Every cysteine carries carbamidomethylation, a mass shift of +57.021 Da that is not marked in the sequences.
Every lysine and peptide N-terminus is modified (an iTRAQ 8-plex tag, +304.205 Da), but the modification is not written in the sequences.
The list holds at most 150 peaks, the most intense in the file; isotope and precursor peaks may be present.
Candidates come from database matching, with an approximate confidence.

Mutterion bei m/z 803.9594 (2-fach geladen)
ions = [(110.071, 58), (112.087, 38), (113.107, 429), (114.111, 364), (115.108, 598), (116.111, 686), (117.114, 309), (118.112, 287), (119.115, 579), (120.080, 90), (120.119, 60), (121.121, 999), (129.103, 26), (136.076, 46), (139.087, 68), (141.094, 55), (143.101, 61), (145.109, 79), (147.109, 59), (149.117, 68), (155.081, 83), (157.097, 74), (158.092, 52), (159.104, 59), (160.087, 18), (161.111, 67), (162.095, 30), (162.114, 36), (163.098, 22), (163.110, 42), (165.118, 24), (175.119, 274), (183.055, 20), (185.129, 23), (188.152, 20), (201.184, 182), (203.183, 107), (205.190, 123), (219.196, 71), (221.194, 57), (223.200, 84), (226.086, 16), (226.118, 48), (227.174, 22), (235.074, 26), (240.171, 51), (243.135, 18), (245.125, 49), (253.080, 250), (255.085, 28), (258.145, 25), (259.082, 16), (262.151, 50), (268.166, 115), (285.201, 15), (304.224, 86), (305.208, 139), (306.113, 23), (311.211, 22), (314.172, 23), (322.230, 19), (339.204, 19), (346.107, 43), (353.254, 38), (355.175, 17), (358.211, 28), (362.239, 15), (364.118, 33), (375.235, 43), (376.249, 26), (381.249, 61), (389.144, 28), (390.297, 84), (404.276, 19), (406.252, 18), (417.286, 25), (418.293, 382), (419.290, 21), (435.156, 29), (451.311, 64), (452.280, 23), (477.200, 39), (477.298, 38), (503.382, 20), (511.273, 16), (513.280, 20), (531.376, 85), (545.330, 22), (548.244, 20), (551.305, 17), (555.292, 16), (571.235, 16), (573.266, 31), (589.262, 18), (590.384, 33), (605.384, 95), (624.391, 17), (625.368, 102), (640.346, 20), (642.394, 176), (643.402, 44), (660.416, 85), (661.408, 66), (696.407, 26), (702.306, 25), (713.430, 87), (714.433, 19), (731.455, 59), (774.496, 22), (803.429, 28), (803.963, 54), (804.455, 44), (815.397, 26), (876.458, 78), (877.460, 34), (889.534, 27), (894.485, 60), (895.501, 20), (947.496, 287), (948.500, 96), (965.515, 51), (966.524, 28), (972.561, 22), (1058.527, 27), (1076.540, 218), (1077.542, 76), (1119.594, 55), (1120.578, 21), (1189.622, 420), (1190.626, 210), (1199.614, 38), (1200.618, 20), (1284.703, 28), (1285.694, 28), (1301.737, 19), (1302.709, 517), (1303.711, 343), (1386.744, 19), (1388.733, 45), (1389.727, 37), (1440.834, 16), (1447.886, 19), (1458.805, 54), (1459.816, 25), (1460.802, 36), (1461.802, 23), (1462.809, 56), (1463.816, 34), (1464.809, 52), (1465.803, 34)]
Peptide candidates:
- LLEAM(+31.99)APGIISR: probable
Modifications: dioxidation on M5; Formula: C63[13C]7H123N18[15N]O21S; Matched intensity: 63%; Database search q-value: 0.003; Taxon: Phaeodactylum tricornutum; Order not shown by the fragments: none
Fragment annotation: imm. R-NH3 = 112.087 | reporter = 113.107 | reporter = 114.111 | reporter = 115.108 | reporter = 116.111 | reporter = 117.114 | reporter = 118.112 | reporter = 119.115 | reporter = 120.119 | reporter = 121.121 | y1-NH3 = 158.092 | y1 = 175.119 | int(APG) = 226.118 | y2-NH3 = 245.125 | y2 = 262.151 | int(PGI) = 268.166 | int(AM(+31.99)A) = 306.113 | int(LEA) = 314.172 | int(APGI) = 339.204 | int(EAM(+31.99)-H2O) = 346.107 | y3-NH3 = 358.211 | int(EAM(+31.99)) = 364.118 | y3 = 375.235 | int(PGII) = 381.249 | a1 = 390.297 | b1 = 418.293 | int(EAM(+31.99)A) = 435.156 | int(LEAM(+31.99)) = 477.200 | a2 = 503.382 | b2 = 531.376 | y5 = 545.330 | y6-H2O = 624.391 | y6-NH3 = 625.368 | y6 = 642.394 | y6 isotope = 643.402 | b3 = 660.416 | y7-NH3 = 696.407 | y7 = 713.430 | y7 isotope = 714.433 | b4 = 731.455 | p²⁺ = 803.963 | y8 = 876.458 | y8 isotope = 877.460 | b5 = 894.485 | y9 = 947.496 | y9 isotope = 948.500 | b6 = 965.515 | b6 isotope = 966.524 | y10-H2O = 1058.527 | y10 = 1076.540 | y10 isotope = 1077.542 | b8 = 1119.594 | y11 = 1189.622 | y11 isotope = 1190.626

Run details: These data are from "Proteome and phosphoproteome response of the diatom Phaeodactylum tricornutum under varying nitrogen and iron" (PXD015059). The specimen is from Phaeodactylum tricornutum. The sample: material: cells. The proteins were cleaved with trypsin. Recorded on LTQ Orbitrap Velos.